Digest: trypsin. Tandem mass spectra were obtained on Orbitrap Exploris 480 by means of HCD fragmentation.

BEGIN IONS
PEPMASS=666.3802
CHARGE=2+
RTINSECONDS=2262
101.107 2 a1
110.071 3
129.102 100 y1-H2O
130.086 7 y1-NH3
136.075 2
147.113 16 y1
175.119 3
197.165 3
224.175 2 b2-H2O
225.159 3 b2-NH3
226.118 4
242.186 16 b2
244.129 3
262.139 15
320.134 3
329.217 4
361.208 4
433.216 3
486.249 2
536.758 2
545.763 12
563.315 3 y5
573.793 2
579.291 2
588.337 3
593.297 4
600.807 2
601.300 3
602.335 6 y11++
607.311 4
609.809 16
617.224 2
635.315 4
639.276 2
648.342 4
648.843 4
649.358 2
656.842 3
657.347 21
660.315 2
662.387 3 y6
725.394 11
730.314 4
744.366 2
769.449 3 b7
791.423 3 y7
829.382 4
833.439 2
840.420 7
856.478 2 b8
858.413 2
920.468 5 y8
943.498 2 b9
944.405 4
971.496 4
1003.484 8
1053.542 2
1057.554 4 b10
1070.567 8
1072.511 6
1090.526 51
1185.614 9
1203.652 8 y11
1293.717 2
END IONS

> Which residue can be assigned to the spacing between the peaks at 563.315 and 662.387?
The gap amounts to 99.072; the matching residue is valine (V) at residue mass 99.068.

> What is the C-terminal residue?
That is lysine (K).

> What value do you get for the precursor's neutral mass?
Taking the proton mass 1.00728 off the m/z and then multiplying by 2 gives 1330.746 Da.

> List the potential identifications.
{"KLGLEEVSSNKK": 0.99}
Further peaks fit a co-eluting peptide: LKSYDHNLVDK (2+), giving 262.139 y2, 329.217 b3, 361.208 y3, 588.337 y5, 607.311 b5, 725.394 y6, 744.366 b6, 840.420 y7, 858.413 b7, 971.496 b8, 1003.484 y8, 1070.567 b9